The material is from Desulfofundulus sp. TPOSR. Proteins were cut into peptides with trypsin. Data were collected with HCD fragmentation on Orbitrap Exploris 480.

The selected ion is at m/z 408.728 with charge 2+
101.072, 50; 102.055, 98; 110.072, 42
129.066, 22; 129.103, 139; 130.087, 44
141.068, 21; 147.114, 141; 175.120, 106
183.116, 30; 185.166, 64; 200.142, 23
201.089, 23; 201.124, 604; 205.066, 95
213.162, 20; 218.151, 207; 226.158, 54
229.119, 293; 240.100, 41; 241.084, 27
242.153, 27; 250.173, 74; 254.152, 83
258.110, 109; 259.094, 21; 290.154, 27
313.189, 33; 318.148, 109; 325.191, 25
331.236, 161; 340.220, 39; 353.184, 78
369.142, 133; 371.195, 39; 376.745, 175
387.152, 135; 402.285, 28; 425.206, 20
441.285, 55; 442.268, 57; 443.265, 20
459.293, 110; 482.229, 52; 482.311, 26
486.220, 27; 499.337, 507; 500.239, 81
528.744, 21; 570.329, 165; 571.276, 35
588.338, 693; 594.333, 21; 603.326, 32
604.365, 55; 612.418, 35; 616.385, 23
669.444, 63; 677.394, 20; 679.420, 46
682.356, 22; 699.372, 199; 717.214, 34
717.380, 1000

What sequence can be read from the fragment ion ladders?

The precursor appears at m/z 408.728 with charge 2+; its neutral mass is 815.441 Da.

Reading the y ions from the C-terminus, with water plus a proton (19.018) as the start:
y1 147.114: +128.096 = K
y2 218.151: +71.037 = A
y3 331.236: +113.085 = L/I
y4 459.293: +128.057 = Q
y5 588.338: +129.045 = E
y6 717.380: +129.042 = E
MH+ - last y ion: 99.07 = V

From the N-terminus, the b series, with one proton (1.007) as its origin:
b2 229.119: +228.112 = tentatively D + L/I, or E + V, or M + P, order unknown
b4 486.220: +257.101 = tentatively A + W, or E + Q, order unknown
From the last b ion to the whole peptide (MH+ - H2O): 312.22 = perhaps R + R

For the matched peptide, VEEQLAK, the calculated mass is 815.439 Da. The masses do not tell L from I, so that choice is not read from the ladders.

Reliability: 99%
Explained peaks: y1 = 147.114, y2 = 218.151, y3 = 331.236, y4 = 459.293, y5 = 588.338, y6 = 717.380, b2 = 229.119, b4 = 486.220, y1-18 = 129.103, y1-17 = 130.087, y2-18 = 200.142, y4-18 = 441.285, y4-17 = 442.268, y5-18 = 570.329, y6-18 = 699.372, a2 = 201.124, int(EQ-18) = 240.100, int(EE-18) = 241.084, int(QL) = 242.153, int(EQ) = 258.110, int(EE) = 259.094, int(QLA) = 313.189, int(EQL-18) = 353.184, int(EEQ-18) = 369.142, int(EQL) = 371.195, int(EEQ) = 387.152, int(EEQL) = 500.239, Q immonium = 101.072, E immonium = 102.055